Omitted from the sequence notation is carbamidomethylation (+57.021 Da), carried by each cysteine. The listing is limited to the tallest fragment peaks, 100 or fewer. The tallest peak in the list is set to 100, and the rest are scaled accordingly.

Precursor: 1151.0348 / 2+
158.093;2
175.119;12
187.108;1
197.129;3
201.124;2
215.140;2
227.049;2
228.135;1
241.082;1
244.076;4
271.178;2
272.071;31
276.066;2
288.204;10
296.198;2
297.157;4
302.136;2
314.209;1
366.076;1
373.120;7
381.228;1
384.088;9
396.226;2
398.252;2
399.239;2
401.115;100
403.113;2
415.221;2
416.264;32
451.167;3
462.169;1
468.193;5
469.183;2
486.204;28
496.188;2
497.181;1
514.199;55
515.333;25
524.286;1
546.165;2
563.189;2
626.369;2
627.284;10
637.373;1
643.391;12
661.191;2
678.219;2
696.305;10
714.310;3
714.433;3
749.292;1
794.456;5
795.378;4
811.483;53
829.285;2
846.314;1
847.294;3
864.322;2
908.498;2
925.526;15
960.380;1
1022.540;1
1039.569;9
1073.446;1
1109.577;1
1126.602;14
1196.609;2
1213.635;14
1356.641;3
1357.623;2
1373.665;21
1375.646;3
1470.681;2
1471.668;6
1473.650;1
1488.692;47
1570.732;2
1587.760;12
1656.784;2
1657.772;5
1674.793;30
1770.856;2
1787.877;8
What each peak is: y1+ +R at 175.119, y2+ +L at 288.204, y3+ +Q at 416.264, y4+ +V at 515.333, y5+ +Q at 643.391, y6+ +A at 714.433, y7+ +P at 811.483, y8+ +N at 925.526, y9+ +N at 1039.569, y10+ +S at 1126.602, y11+ +S at 1213.635, y12+ +C at 1373.665, y13+ +D at 1488.692, y14+ +V at 1587.760, y15+ +S at 1674.793, y16+ +L at 1787.877, b2+ +CQ(-17.03) at 272.071, b3+ +E at 401.115, b4+ +I at 514.199, b5+ +L at 627.284, b6+ +S at 714.310, y1-NH3+ at 158.093, y2-NH3+ at 271.178, y3-H2O+ at 398.252, y3-NH3+ at 399.239, y5-NH3+ at 626.369, y7-NH3+ at 794.456, y8-NH3+ at 908.498, y9-NH3+ at 1022.540, y10-NH3+ at 1109.577, y11-NH3+ at 1196.609, y12-NH3+ at 1356.641, y13-H2O+ at 1470.681, y13-NH3+ at 1471.668, y14-NH3+ at 1570.732, y15-H2O+ at 1656.784, y15-NH3+ at 1657.772, y16-NH3+ at 1770.856, b3-NH3+ at 384.088, b4-H2O+ at 496.188, b6-H2O+ at 696.305, b7-H2O+ at 795.378, a2+ at 244.076, a3+ at 373.120, a4+ at 486.204, SV internal at 187.108, LS internal at 201.124, QV internal at 228.135, Q(-17.03)E internal at 241.082, DC internal at 276.066, ILS-H2O internal at 296.198, PAQ internal at 297.157, SVD internal at 302.136, ILS internal at 314.209, PAQV internal at 396.226, LSVD internal at 415.221, SVDC internal at 462.169, PAQVQ internal at 524.286, PAQVQL internal at 637.373
Peptide: CQ(-17.03)EILSVDCSSNNPAQVQLR
Estimated probability: 0.75
Precursor neutral mass: 2300.055 Da

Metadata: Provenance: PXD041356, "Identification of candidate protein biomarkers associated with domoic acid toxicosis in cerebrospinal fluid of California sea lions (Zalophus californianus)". The sample derives from Zalophus californianus. The sample: material: cerebrospinal fluid; setting: stranded animals in rehabilitation, collected post-mortem. Protease for the digest: trypsin. Data acquired on Orbitrap Fusion Lumos.